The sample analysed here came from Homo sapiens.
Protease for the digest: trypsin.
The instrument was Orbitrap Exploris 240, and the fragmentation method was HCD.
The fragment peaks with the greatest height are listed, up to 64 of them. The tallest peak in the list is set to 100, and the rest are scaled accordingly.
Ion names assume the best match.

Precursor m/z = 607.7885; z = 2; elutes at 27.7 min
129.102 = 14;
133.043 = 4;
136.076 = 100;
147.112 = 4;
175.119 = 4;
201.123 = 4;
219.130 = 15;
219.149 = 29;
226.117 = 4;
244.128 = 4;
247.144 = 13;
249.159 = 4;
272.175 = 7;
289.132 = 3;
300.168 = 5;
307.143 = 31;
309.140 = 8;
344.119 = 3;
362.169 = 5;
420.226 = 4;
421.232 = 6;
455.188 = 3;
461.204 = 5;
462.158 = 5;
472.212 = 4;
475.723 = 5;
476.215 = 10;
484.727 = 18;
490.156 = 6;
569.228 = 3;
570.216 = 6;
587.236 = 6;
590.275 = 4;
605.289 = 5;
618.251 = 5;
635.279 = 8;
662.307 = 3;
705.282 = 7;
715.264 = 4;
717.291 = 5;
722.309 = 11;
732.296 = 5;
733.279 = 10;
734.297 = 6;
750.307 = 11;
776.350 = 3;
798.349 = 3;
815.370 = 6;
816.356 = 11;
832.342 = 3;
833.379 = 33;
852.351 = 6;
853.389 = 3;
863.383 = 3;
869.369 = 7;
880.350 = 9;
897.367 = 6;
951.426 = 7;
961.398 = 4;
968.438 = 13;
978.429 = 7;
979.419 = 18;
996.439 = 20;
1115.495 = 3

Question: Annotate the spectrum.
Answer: Y immonium = 136.076; y2-H2O = 201.123; y2 = 219.130; a2 = 219.149; internal DK = 244.128; b2 = 247.144; internal DGNG = 344.119; b3 = 362.169; y9-H2O++ = 475.723; y9-NH3++ = 476.215; y9++ = 484.727; b5 = 605.289; b6 = 662.307; b7 = 776.350; b8-H2O = 815.370; b8-NH3 = 816.356; b8 = 833.379; y8 = 853.389; y9 = 968.438; b9-H2O = 978.429; b9-NH3 = 979.419; b9 = 996.439; y10 = 1115.495

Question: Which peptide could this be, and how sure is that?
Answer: VFDKDGNGYIS (confident, 99%)

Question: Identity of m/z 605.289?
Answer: For m/z 605.289, the assignment is b5: the first 5 residues (VFDKD), charge 1+.

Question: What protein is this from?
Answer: Calmodulin-1 (CALM1, P0DP23), residues 92 to 102.

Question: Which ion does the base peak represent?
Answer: m/z 136.076 represents Y immonium, namely the immonium ion of tyrosine.